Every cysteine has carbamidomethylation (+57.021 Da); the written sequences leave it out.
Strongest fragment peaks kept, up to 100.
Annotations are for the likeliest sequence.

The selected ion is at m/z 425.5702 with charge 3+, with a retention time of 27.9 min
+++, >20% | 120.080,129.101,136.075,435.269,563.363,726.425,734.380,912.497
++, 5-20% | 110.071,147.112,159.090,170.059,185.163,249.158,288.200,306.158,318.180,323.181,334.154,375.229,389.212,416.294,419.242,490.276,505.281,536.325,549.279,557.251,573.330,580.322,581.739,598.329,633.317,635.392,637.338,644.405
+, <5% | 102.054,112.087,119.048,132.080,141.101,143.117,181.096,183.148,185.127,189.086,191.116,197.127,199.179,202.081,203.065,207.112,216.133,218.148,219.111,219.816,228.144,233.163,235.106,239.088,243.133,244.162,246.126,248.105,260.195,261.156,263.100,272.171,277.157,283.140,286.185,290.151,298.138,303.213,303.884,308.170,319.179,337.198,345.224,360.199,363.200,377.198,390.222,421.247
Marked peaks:
| m/z | ion |
|---|---|
| 147.112 | y1 |
| 303.213 | y2 |
| 416.294 | y3 |
| 563.363 | y4 |
| 726.425 | y5 |
| 912.497 | y6 |
| 216.133 | b2 |
| 363.200 | b3 |
| 549.279 | b4 |
| 129.101 | y1-18 |
| 286.185 | y2-17 |
| 233.163 | int(FL-28) |
| 261.156 | int(FL) |
| 306.158 | int(FW-28) |
| 334.154 | int(FW) |
| 580.322 | int(YFLR) |
| 112.087 | Imm-R-17 |
| 120.080 | Imm-F |
| 136.075 | Imm-Y |
| 159.090 | Imm-W |
What it could be:
#1 SKFWYFLRK (confidence 0.99)
Mods: none; Molecular formula: C65H91N15O12; Precursor error: -6.6 ppm; Matched intensity: 52%; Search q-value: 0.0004; Precursor neutral mass: 1273.689 Da; Order taken from the database: S1-K2

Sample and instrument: Sample from Polytomella sp. SAG 198.80. Experimental condition: strain: SAG 198.80; material: cells; medium: HAP medium with acetate (1 gC/L); time: exponential growth phase. Peptides were produced with trypsin as the protease. These spectra were measured on Q Exactive HF.